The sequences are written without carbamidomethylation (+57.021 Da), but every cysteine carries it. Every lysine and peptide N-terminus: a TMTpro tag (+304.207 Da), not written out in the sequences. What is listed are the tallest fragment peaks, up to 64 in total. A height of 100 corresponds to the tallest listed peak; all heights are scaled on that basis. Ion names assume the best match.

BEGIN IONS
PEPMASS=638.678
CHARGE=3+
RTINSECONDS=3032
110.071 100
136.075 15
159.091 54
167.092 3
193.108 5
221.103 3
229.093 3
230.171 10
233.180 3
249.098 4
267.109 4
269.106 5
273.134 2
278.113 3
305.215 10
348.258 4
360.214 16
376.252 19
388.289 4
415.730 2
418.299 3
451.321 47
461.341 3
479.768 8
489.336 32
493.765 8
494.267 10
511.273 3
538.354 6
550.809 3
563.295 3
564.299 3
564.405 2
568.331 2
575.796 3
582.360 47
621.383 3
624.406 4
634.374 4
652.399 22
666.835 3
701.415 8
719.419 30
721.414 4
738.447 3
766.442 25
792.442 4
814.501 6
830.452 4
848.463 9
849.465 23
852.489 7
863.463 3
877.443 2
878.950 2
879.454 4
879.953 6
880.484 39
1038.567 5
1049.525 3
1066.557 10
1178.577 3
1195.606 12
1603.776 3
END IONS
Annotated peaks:
110.071  Imm-H
136.075  Imm-Y
159.091  Imm-W
229.093  internal NN
249.098  internal EH-H2O
267.109  internal EH
269.106  internal HM
278.113  internal YN
305.215  cleaved tag
348.258  a1
360.214  y3²⁺
376.252  b1
415.730  y4-H2O²⁺
451.321  y1
461.341  a2
489.336  b2
582.360  y2
624.406  a3
652.399  b3
666.835  b8²⁺
719.419  y3
738.447  a4
766.442  b4
830.452  y4-H2O
848.463  y4
852.489  a5
863.463  b5-NH3
880.484  b5
1038.567  a6
1066.557  b6
1178.577  b7-NH3
1195.606  b7
Peptide call: ALYNNWEHMK, probability 99%
Theoretical neutral mass: 1913.0115 Da; Explained intensity: 78%; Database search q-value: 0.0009; Precursor neutral mass: 1913.012 Da

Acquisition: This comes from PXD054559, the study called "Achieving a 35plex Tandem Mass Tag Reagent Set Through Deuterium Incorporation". Taxonomy: Homo sapiens. Digest: trypsin. Ion dissociation was performed by HCD.